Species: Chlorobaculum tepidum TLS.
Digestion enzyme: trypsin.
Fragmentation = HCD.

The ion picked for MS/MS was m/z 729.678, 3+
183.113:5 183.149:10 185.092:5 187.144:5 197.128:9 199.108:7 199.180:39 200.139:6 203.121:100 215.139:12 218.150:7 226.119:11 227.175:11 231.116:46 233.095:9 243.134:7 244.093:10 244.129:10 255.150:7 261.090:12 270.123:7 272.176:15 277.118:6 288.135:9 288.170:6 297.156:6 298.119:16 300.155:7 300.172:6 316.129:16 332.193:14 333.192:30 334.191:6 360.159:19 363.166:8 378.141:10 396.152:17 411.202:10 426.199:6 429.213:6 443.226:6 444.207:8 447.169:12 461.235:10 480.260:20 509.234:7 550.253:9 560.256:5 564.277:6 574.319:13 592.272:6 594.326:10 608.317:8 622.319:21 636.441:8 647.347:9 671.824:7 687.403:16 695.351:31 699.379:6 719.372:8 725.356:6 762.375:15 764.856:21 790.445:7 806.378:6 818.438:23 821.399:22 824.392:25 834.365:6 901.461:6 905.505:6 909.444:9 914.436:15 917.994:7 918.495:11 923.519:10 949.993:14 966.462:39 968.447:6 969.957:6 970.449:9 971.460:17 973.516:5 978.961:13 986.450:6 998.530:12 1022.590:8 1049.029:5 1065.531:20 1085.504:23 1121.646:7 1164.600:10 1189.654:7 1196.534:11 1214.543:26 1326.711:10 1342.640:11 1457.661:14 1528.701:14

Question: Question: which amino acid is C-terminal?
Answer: K, that is, lysine.

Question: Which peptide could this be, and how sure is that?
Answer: VMEWLADKENFESQFWK
Match confidence: secure
Not ruled out: nothing close

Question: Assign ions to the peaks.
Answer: a2+ (203.121), b2+ (231.116), y5+ (695.351), y2+ (333.192), y9+ (1214.543), y6+ (824.392), y8+ (1085.504), y13++ (821.399), y12++ (764.856), y3+ (480.260), b3+ (360.159), y7+ (971.460), y14++ (914.436), y11+ (1457.661), y12+ (1528.701), y15++ (978.961), internal-MEW (447.169), y10+ (1342.640), y9-H2O+ (1196.534), internal-EWL-H2O (411.202), y15-NH3++ (970.449), y4+ (608.317), internal-SQF (363.166), internal-ADKE (444.207), internal-LAD (300.155), y10++ (671.824), y15-H2O++ (969.957), internal-EWL (429.213), y6-H2O+ (806.378), internal-MEWL (560.256)
Probably mixed in: LIEEHPVPTPSAM(+15.99)VAHFQNILLENAK, 4+, precursor 729.39. Ions: y2+ (218.150), b2+ (227.175), y3+ (332.193), y4+ (461.235), y5+ (574.319), b5+ (622.319), y6+ (687.403), b6+ (719.372), b7+ (818.438), y10+ (1189.654), y11+ (1326.711)